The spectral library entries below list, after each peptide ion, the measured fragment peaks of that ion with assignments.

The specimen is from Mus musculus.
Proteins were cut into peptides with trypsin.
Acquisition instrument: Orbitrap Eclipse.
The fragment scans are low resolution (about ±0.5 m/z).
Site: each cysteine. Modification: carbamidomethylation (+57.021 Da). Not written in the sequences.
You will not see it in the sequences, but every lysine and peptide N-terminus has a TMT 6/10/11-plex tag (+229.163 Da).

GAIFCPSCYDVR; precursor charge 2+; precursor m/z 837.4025
230.18 37
231.00 5
232.17 2
233.41 3
239.33 5
248.14 15
257.14 9 y2-NH3
259.22 8 a1
273.20 9
274.13 100 y2
275.06 6
287.16 17 b1
327.13 6
330.20 23 a2
344.37 9
345.24 31
358.25 39 b2
359.18 4 b2 iso1
372.28 5 y3-NH3
389.23 4 y3
431.22 3
439.11 10
443.35 17 a3
460.24 7
471.36 40 b3
480.21 7
487.24 3
504.14 3
508.29 7
526.30 3
571.28 3
589.42 5
590.35 3
593.54 4
606.70 4
618.40 26 b4
621.37 4
623.17 10
668.06 2
687.27 3
695.28 3 y5-NH3
712.36 2 y5
750.45 16 a5
751.52 3
775.40 15
778.41 26 b5
783.15 5
784.30 3
791.95 5
805.53 4
878.96 5
896.43 7 y7
899.39 4
962.42 4 b7
1053.51 3
1056.45 6 y8
1057.35 3 y8 iso1
1085.46 3
1094.57 4 a8
1203.50 11 y9
1214.65 5
1316.52 4 y10
1329.59 13
1387.53 3 y11
Confidence: confident

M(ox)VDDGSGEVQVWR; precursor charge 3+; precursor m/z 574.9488
211.17 6
224.93 9
228.20 19
230.26 44
231.15 6
248.24 20
273.79 13
285.36 18
286.16 18
296.24 12
327.18 12
344.18 34 y5^2 or y2-NH3
361.36 55 y2
373.23 13
376.30 15
377.23 32 b1
416.82 14 b6-H2O^2
443.27 12 y3-NH3
445.31 16 b7-H2O^2
460.25 54 y3
461.25 14 y3 iso1
476.29 23 b2
477.25 8 b2 iso1
489.35 9
493.27 8
527.32 31
544.09 18
547.22 23
571.33 26 y4-NH3
588.38 100 y4
589.44 24 y4 iso1
591.37 21 b3
635.37 11
636.63 20
642.37 30
643.37 8
687.45 78 y5
688.51 19 y5 iso1
690.69 8
699.50 22
706.33 21 b4
758.31 8
763.37 26 b5
764.25 8 b5 iso1
783.85 14
784.69 24
786.34 12
816.49 18 y6
817.45 8 y6 iso1
843.36 14
850.33 14 b6
873.41 35 y7
874.38 11 y7 iso1
889.35 10
907.42 24 b7
944.54 7
960.49 9 y8
972.48 18
973.43 10
991.51 11
993.47 10
1018.45 10 b8-H2O
1036.47 34 b8
1037.37 11 b8 iso1
Confidence: confident